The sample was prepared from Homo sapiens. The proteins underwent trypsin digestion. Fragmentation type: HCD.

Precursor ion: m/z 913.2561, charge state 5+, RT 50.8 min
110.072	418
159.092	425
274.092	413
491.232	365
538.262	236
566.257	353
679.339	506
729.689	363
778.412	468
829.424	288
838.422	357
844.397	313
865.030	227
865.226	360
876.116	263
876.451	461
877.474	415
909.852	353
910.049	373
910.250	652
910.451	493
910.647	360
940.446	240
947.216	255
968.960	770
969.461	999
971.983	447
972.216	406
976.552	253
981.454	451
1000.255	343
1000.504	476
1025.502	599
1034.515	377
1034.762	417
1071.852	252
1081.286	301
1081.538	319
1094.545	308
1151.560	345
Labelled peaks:
- y7+, 844.397
- y8+, 981.454
- y8++, 491.232
- y9+, 1094.545
- y10+, 1151.560
- y16++, 940.446
- y17++, 968.960
- y18++, 1025.502
- y19+++, 729.689
- b5+, 566.257
- b6+, 679.339
- b7+, 778.412
- b8+, 877.474
- b9+, 976.552
- b21+++, 838.422
- b22+++, 876.116
- a5+, 538.262
- precursor-NH3^5, 909.852
- immonium H, 110.072
- immonium W, 159.092
- b22+++ iso1, 876.451
- precursor-NH3^5 iso1, 910.049
- precursor-NH3^5 iso2, 910.250
- precursor-NH3^5 iso3, 910.451
- y17++ iso1, 969.461
Call: LEDAHLVVVTSWEEQKFVQHHIGPVNTWMGLHDQNGPWK
P(correct): 0.90
Modified residues: none; Theoretical neutral mass: 4561.2390 Da; Precursor error: +1.1 ppm; Intensity explained: 67%; From protein: Asialoglycoprotein receptor 1 (ASGR1, P07306); Protein positions: 184-222; Organism: Homo sapiens; Neutral mass: 4561.244 Da